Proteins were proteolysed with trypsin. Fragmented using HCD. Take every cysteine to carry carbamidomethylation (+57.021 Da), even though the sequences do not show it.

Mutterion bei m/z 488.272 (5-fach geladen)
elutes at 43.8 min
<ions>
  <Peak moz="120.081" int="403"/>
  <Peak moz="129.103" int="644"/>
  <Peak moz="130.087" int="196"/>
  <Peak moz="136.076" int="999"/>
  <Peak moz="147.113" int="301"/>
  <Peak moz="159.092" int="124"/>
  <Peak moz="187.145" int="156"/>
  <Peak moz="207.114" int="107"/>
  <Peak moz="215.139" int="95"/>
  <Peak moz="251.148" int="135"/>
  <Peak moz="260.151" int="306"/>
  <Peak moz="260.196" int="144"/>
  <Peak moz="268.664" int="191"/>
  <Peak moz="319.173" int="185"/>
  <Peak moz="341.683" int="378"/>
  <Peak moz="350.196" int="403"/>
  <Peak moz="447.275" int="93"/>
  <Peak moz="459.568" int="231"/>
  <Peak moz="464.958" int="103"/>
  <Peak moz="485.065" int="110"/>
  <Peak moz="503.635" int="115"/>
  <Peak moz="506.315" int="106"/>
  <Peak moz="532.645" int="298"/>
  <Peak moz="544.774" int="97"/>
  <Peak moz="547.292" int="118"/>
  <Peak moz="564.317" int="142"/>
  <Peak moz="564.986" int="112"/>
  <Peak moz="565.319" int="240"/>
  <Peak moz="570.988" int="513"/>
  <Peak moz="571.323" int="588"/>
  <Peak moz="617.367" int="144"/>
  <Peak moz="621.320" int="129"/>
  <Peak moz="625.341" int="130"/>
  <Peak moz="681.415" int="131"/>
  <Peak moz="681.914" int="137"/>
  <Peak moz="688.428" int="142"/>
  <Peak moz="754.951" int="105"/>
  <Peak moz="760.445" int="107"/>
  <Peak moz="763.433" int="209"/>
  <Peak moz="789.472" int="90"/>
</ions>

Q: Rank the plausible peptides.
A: KKGSYYDSFKLQTKEFQVLK [0.99]

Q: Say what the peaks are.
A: Imm-F 120.081 | b2++ 129.103 | y1-NH3+ 130.087 | Imm-Y 136.076 | y1+ 147.113 | y2+ 260.196 | y12+++ 503.635 | y13+++ 532.645 | b5-NH3+ 547.292 | b5+ 564.317 | y14+++ 570.988 | y14+++ M+1 571.323 | y10++ 617.367 | y15+++ 625.341 | y11++ 681.415 | y11++ M+1 681.914 | y12++ 754.951 | y6+ 763.433

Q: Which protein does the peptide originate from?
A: Beta-galactoside alpha-2,6-sialyltransferase 1 (ST6GAL1, P15907), residues 30 to 49.

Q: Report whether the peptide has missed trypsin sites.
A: 4 (after K1, K2, K10 and K14).

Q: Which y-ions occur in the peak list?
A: y1, y2, y6, y10, y11, y12, y13, y14 and y15.

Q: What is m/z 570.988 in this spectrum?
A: m/z 570.988 corresponds to y14+++, i.e. the last 14 residues (DSFKLQTKEFQVLK), charge 3+.